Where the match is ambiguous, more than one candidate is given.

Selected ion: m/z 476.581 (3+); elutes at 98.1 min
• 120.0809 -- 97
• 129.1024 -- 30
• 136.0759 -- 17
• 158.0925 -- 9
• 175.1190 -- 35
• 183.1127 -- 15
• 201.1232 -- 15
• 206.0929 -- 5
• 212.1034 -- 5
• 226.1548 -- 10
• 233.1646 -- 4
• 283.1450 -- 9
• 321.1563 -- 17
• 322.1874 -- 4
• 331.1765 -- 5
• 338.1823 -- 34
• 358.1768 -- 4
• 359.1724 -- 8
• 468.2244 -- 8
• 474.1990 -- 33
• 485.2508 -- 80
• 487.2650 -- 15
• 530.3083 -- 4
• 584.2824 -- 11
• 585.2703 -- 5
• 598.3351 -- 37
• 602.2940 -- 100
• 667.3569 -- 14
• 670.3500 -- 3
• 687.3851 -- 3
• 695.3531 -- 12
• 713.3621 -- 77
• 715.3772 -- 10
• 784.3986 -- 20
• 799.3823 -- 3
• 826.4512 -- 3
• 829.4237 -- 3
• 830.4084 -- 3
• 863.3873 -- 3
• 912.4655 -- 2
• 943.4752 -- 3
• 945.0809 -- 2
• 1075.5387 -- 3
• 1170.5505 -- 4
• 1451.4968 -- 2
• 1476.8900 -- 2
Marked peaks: {"175.12": "y1+", "338.18": "y2+", "485.25": "y3+", "598.34": "y4+", "713.36": "y5+", "826.45": "y6+", "226.15": "b2+", "487.27": "b5+", "602.29": "b6+", "715.38": "b7+", "830.41": "b8+", "158.09": "y1-NH3+", "321.16": "y2-NH3+", "468.22": "y3-NH3+", "695.35": "y5-H2O+", "322.19": "b4-H2O+", "584.28": "b6-H2O+", "585.27": "b6-NH3+", "687.39": "a7+", "212.10": "int PGG", "359.17": "int PGGF", "474.20": "int PGGFD", "120.08": "imm(F)", "136.08": "imm(Y)"}
Top candidate: KPGGFDIS[Formyl]LFYR
Estimated probability: 0.90
Theoretical neutral mass: 1426.7245 Da; Cleavages seen: 8 of 11; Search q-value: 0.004; Source protein: X-ray repair cross-complementing protein 6 (XRCC6, P12956); Protein positions: 207-218; Order taken from the database: K1-P2, G3-F5

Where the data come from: In terms of species, the sample is from Homo sapiens. Conditions of this sample: strain: MDA-MB-231; material: cell lysate; extract: RNA pull-down with biotinylated antisense probe, on-bead tryptic digest. Protease for the digest: trypsin. Acquisition: HCD on Orbitrap Exploris 480.